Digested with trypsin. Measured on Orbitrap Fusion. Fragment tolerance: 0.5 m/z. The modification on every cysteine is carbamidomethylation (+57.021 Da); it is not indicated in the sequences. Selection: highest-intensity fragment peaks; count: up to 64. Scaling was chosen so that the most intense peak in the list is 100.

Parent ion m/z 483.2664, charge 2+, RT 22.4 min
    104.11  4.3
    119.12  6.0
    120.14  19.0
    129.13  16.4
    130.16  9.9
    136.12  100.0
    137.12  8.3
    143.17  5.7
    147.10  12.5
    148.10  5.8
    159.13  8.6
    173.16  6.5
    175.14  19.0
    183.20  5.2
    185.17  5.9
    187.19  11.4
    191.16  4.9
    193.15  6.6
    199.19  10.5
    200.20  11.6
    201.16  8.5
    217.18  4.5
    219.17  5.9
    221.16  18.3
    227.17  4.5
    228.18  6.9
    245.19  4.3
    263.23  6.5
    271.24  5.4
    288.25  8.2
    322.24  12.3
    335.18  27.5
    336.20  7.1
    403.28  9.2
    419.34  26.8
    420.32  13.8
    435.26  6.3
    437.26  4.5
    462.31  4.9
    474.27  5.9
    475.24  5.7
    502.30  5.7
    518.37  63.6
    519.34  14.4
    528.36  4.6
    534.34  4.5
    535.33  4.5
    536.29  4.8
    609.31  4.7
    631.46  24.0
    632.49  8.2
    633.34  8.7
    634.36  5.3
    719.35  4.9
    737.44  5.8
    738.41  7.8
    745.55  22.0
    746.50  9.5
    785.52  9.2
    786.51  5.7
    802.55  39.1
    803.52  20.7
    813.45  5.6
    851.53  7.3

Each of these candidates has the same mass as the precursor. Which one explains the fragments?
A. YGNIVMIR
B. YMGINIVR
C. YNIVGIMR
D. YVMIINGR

Selected: A, YGNIVMIR.

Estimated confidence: firm
Assignments: y4 518.37, y7 802.55, b3 335.18, y3 419.34, y5 631.46, y6 745.55, y7 M+1 803.52, y1 175.14, b2 221.16, y4 M+1 519.34, y6 M+1 746.50, y7-NH3 785.52, y2 288.25, y5 M+1 632.49, a2 193.15, y7-NH3 M+1 786.51, y2-NH3 271.24, imm(M) 104.11